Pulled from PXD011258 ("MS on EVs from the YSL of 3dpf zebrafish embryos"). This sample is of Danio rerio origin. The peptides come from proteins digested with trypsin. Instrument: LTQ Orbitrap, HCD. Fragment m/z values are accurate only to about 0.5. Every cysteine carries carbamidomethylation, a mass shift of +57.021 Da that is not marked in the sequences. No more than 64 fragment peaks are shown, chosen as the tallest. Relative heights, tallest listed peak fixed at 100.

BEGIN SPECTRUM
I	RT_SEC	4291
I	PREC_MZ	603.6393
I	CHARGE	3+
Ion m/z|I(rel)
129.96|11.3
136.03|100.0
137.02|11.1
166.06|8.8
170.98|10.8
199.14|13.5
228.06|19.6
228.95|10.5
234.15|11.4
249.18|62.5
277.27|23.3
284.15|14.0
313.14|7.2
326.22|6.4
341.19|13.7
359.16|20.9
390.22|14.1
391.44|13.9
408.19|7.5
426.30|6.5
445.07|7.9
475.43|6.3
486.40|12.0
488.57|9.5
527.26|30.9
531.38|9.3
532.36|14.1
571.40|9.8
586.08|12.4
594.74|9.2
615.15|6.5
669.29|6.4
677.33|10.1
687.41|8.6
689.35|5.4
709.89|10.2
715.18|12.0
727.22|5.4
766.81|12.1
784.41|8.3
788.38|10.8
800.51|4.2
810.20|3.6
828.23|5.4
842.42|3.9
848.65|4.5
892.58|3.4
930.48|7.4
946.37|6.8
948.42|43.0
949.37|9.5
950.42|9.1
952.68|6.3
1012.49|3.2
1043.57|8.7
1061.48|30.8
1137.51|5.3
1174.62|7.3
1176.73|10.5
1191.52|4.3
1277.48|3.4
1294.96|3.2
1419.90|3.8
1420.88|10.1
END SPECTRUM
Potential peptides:
1. IYLGSTLLCTCHGVSK: secure
Modifications: only the fixed ones | Molecular formula: C78H129N21O24S2 | Precursor mass error: -0.0 ppm | Share of listed intensity explained: 49% | Bond coverage: 9 of 15 | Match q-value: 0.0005 | Source protein: Fibronectin (fn1a, B0S602) | Protein's organism: Danio rerio | Stretches of unproven order: L3-T6, H12-V14, S15-K16
Fragment assignments:
ion	m/z
Y immonium	136.03
a2	249.18
y8	948.42
y5	527.26
y9	1061.48
b2	277.27
y4 or b3	390.22
y14(2+)	766.81
y2	234.15
y7	788.38
y8 M+1	949.37
y9(2+)	531.38
y6	687.41
y8-H2O	930.48
y10	1174.62
y6-H2O	669.29
y15(2+)	848.65